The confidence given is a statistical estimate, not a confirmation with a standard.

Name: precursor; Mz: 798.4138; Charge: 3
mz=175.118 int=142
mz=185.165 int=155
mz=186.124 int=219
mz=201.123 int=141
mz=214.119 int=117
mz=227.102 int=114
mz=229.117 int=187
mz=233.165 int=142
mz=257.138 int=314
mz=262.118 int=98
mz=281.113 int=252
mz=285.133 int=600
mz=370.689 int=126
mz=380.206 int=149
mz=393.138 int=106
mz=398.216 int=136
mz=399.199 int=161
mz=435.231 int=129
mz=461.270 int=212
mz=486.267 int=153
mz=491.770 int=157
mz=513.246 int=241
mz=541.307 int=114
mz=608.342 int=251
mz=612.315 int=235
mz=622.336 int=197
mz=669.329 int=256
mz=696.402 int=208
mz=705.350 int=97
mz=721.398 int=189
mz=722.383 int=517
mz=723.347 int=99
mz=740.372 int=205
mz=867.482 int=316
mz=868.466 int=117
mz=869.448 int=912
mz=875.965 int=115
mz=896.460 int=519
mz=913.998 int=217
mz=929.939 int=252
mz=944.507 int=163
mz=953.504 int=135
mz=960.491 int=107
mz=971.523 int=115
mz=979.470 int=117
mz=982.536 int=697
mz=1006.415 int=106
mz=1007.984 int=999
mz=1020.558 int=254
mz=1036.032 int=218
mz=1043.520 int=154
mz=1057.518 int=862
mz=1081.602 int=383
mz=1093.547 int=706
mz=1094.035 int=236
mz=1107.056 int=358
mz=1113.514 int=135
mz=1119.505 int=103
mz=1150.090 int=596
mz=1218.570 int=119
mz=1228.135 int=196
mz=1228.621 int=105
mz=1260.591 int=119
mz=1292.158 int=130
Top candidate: YDNLHLEDLFIGNKVNVFSR
Probability: 0.90
Other possibilities: -
Theoretical neutral mass: 2392.2175 Da
Precursor mass error: +0.8 ppm
Intensity explained: 11%
Species: Homo sapiens
Observed mass: 2392.220 Da
Marked peaks: 175.118 [y1+ +R], 622.336 [y5+], 721.398 [y6+ +V], 1020.558 [y9+ +GNK], 875.965 [y15++], 944.507 [y16++ +H], 393.138 [b3+ +YDN], 1113.514 [b9+], 1260.591 [b10+ +F], 1107.056 [y19-NH3++]
Further peaks fit a co-eluting peptide: HFIDVGAGVIDEDYRGNVGVVLFNFGKEK (4+), giving 285.133 [b2+], 398.216 [b3+], 461.270 [y4+], 513.246 [b4+], 608.342 [y5+], 612.315 [b5+], 722.383 [y6+], 740.372 [b7+], 869.448 [y7+], 896.460 [b9+], 982.536 [y8+], 1081.602 [y9+]

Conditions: Sample source (organism): Homo sapiens. The sample: strain: HEK293; material: cell lysate; extract: GFP-Trap affinity pull-down. Digestion enzyme: trypsin. Fragmentation: HCD; instrument: Q Exactive HF-X.